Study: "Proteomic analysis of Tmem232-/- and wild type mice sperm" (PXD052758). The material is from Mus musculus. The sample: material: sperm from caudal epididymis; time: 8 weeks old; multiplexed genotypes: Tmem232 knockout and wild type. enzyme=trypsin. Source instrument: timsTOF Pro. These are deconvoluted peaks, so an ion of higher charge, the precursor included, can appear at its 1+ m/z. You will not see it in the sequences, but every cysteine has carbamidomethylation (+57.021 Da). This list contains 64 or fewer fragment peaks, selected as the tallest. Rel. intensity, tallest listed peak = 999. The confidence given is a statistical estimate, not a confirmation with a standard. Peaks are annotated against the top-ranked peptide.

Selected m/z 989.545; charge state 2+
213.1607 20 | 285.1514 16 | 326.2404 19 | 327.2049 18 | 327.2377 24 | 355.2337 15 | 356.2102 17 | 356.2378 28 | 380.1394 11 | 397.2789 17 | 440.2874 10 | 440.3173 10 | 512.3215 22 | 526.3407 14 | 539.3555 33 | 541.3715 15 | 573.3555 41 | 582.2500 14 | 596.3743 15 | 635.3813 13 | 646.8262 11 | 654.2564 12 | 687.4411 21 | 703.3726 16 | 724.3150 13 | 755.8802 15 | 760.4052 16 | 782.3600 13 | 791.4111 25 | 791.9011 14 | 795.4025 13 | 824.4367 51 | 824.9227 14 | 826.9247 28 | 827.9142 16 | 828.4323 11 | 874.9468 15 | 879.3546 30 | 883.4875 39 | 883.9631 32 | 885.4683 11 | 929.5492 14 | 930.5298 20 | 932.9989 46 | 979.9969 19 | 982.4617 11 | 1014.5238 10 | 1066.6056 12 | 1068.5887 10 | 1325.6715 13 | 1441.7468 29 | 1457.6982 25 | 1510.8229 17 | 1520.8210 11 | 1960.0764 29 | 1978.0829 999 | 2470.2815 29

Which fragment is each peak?
573.3555: y5
1066.6056: y9
1325.6715: y11
755.8802: y14^2
791.4111: y15^2
826.9247: y16^2
932.9989: y18^2
213.1607: b2
326.2404: b3
397.2789: b4
539.3555: b6
596.3743: b7
646.8262: b13^2
703.3726: b14^2
824.4367: b16^2
874.9468: y17-NH3^2
635.3813: b8-H2O
1978.0829: parent

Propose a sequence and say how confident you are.
IVLAAAGGVCHNELLELAK
ID confidence: very high, 99%

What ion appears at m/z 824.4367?
m/z 824.4367 corresponds to b16^2, i.e. the first 16 residues (IVLAAAGGVCHNELLE), charge 2+.

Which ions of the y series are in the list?
y5, y9, y11, y14, y15, y16 and y18.

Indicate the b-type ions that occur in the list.
b2, b3, b4, b6, b7, b13, b14 and b16.